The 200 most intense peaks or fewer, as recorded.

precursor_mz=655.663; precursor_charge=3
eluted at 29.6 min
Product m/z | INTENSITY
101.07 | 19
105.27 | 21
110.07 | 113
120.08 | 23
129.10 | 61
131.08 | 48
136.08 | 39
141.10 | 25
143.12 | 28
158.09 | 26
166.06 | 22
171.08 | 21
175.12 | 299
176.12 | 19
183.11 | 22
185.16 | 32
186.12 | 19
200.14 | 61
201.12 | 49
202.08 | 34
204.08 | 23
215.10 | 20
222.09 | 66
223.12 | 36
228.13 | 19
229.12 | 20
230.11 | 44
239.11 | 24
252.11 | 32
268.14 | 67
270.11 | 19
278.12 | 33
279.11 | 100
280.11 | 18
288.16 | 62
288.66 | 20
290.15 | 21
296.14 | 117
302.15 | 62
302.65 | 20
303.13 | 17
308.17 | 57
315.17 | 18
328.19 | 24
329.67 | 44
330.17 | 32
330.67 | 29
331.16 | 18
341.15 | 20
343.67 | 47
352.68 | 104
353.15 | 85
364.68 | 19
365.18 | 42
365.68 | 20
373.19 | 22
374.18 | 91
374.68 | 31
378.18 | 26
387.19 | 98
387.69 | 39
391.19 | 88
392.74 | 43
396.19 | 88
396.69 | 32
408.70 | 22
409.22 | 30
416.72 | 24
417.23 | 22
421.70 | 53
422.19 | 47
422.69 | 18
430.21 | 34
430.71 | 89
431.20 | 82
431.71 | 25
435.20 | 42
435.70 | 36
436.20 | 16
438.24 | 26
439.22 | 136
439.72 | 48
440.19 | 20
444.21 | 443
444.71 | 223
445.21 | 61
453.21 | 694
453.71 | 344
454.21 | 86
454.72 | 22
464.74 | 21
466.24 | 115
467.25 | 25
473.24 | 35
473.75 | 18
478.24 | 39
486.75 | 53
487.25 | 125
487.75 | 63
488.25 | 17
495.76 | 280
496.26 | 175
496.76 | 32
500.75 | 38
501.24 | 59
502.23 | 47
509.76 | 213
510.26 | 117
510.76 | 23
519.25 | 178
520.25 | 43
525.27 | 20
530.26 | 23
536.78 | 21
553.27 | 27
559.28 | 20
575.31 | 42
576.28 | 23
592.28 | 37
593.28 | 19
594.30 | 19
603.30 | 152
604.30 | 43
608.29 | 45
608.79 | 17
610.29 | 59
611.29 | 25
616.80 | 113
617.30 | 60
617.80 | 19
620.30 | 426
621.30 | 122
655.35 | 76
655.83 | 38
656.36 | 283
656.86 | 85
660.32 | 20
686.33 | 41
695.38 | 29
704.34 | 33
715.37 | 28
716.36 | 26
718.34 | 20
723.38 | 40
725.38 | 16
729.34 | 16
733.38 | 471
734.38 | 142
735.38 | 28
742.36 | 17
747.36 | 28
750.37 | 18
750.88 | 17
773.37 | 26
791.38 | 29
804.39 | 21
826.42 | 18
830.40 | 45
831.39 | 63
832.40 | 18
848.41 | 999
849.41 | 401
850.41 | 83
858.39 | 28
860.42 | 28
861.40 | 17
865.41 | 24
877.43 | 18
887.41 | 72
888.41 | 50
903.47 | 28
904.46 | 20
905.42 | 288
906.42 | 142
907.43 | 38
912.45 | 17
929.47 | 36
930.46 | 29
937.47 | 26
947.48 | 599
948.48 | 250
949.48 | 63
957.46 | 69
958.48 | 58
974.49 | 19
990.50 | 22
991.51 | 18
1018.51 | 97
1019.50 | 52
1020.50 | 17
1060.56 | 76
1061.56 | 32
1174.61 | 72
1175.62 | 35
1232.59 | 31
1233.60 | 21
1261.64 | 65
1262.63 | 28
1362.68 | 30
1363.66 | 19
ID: (cam)-THGIHTSNIVDLTQTDR
Assignment confidence: 0.45
Other contenders: THGIH(cam)TSNIVDLTQTDR, probability 0.15; TH(cam)GIHTSNIVDLTQTDR, probability 0.10; anything else, probability 0.30
Measured neutral mass: 1963.967 Da
Fragment matches, assuming the first: 848.41 -> y7; 453.21 -> b8(2+); 947.48 -> y8; 733.38 -> y6; 444.21 -> b8-H2O(2+); 620.30 -> y5; 849.41 -> y7 M+1; 453.71 -> b8(2+) M+1; 175.12 -> y1; 905.42 -> b8; 948.48 -> y8 M+1; 444.71 -> b8-H2O(2+) M+1; 509.76 -> b9(2+); 519.25 -> y4; 603.30 -> b5; 906.42 -> b8 M+1; 734.38 -> y6 M+1; 621.30 -> y5 M+1; 296.14 -> b2; 510.26 -> b9(2+) M+1; 466.24 -> b4; 110.07 -> imm H; 616.80 -> b11(2+); 352.68 -> b6(2+); 387.19 -> b7-H2O(2+); 1018.51 -> b9; 396.19 -> b7(2+); 391.19 -> y3; 454.21 -> b8(2+) M+2; 353.15 -> b3; 850.41 -> y7 M+2; 1060.56 -> y9; 1174.61 -> y10; 887.41 -> b8-H2O; 268.14 -> a2; 1261.64 -> y11; 949.48 -> y8 M+2; 831.39 -> y7-NH3; 302.15 -> b5(2+); 445.21 -> b8-H2O(2+) M+2; 200.14 -> internal-NI-CO; 617.30 -> b11(2+) M+1; 501.24 -> y4-H2O; 308.17 -> internal-HGI; 1019.50 -> b9 M+1; 888.41 -> b8-H2O M+1; 201.12 -> internal-DL-CO; 131.08 -> a1; 343.67 -> b6-H2O(2+); 502.23 -> y4-NH3; 830.40 -> y7-H2O; 608.29 -> b11-NH3(2+); 230.11 -> internal-TQ; 520.25 -> y4 M+1; 604.30 -> b5 M+1; 575.31 -> a5; 686.33 -> b6-H2O; 387.69 -> b7-H2O(2+) M+1; 907.43 -> b8 M+2; 500.75 -> b9-H2O(2+); 929.47 -> y8-H2O; 1175.62 -> y10 M+1; 202.08 -> internal-SN; 704.34 -> b6; 278.12 -> b2-H2O; 1061.56 -> y9 M+1; 396.69 -> b7(2+) M+1; 330.17 -> internal-DLT; 1232.59 -> b11; 1362.68 -> y12; 409.22 -> internal-GIHT; 791.38 -> b7; 735.38 -> y6 M+2; 715.37 -> y6-H2O; 773.37 -> b7-H2O; 438.24 -> a4; 158.09 -> y1-NH3; 716.36 -> y6-H2O M+1; 467.25 -> b4 M+1; 239.11 -> internal-HT; 328.19 -> internal-IVD; 510.76 -> b9(2+) M+2; 454.72 -> b8(2+) M+3; 990.50 -> a9; 1233.60 -> b11 M+1; 302.65 -> b5(2+) M+1; 215.10 -> internal-VD; 440.19 -> internal-HTSN; 229.12 -> internal-DL; 101.07 -> imm Q; 176.12 -> y1 M+1; 228.13 -> internal-NI; 617.80 -> b11(2+) M+2; 877.43 -> a8; 315.17 -> internal-SNI; 991.51 -> a9 M+1; 750.37 -> y13(2+); 826.42 -> y15-H2O(2+); 303.13 -> internal-TSN; 1020.50 -> b9 M+2; 608.79 -> b11-NH3(2+) M+1; 750.88 -> y13(2+) M+1

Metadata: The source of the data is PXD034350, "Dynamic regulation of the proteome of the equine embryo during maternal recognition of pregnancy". Derived from Equus caballus. Proteolytic enzyme: trypsin. The measurements used Q Exactive HF as the mass spectrometer and HCD for fragmentation.